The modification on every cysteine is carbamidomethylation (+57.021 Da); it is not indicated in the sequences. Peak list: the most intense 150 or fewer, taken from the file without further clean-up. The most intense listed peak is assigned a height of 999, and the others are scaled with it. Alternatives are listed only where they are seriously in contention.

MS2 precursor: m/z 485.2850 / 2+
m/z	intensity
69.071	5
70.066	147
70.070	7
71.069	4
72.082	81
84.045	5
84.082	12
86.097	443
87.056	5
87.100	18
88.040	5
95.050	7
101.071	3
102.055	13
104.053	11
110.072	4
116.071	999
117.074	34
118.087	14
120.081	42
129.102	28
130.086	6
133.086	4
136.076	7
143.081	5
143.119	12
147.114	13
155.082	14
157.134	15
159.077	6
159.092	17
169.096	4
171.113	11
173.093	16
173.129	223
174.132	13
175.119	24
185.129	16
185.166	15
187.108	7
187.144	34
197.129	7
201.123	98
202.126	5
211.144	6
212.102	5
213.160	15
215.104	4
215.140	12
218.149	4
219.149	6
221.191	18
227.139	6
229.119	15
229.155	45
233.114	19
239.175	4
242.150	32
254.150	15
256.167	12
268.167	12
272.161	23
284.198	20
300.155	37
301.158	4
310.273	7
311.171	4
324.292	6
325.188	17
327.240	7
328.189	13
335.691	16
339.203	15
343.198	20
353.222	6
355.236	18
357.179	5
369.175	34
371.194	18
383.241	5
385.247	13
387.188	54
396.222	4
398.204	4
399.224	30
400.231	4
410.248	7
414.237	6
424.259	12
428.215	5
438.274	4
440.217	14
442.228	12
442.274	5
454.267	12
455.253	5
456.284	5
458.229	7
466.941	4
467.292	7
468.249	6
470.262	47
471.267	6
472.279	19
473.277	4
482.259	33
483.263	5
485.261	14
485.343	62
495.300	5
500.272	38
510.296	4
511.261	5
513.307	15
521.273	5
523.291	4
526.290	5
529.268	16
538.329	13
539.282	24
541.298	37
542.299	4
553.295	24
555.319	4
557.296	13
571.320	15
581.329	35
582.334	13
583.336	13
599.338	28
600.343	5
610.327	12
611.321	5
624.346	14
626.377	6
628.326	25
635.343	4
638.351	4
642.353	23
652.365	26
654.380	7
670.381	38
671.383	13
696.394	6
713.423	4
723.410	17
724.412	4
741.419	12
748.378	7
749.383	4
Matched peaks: imm. P = 70.066; imm. P isotope = 71.069; imm. V = 72.082; imm. L/I = 86.097; imm. L/I isotope = 87.100; imm. D = 88.040; y1 = 116.071; y1 isotope = 117.074; internal AA = 143.081; internal VA-CO = 143.119; internal LA-CO = 157.134; internal VA = 171.113; a2 = 173.129; a2 isotope = 174.132; internal LA = 185.129; internal IV-CO = 185.166; b2 = 201.123; b2 isotope = 202.126; y2-H2O = 211.144; internal IV = 213.160; internal DI = 229.119; y2 = 229.155; internal VAA = 242.150; b3-H2O = 254.150; internal AAL = 256.167; b3 = 272.161; internal IVA = 284.198; internal LAD = 300.155; internal LAD isotope = 301.158; internal DIV = 328.189; y4-H2O = 353.222; internal IVAA = 355.236; b4-H2O = 369.175; b4 = 387.188; internal ADIV = 399.224; internal ADIV isotope = 400.231; a5 = 472.279; b5-H2O = 482.259; b5-H2O isotope = 483.263; b5 = 500.272; b6-H2O = 581.329; b6-H2O isotope = 582.334; b6 = 599.338; b6 isotope = 600.343; b7-H2O = 652.365; b7 = 670.381; b7 isotope = 671.383; a8 = 713.423; b8-H2O = 723.410; b8-H2O isotope = 724.412; b8 = 741.419
Top hit: SLADIVAALP
Posterior probability: 99%
Molecular formula: C44H76N10O14
Monoisotopic mass: 968.5542 Da
Precursor error: +1.2 ppm
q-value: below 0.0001
Precursor neutral mass: 968.555 Da
Order taken from the database: S1-L2

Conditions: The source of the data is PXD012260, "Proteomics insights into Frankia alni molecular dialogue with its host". Source organism: Frankia alni ACN14a. Sample conditions: strain: ACN14a. For digestion, trypsin was used. Acquired on Q Exactive.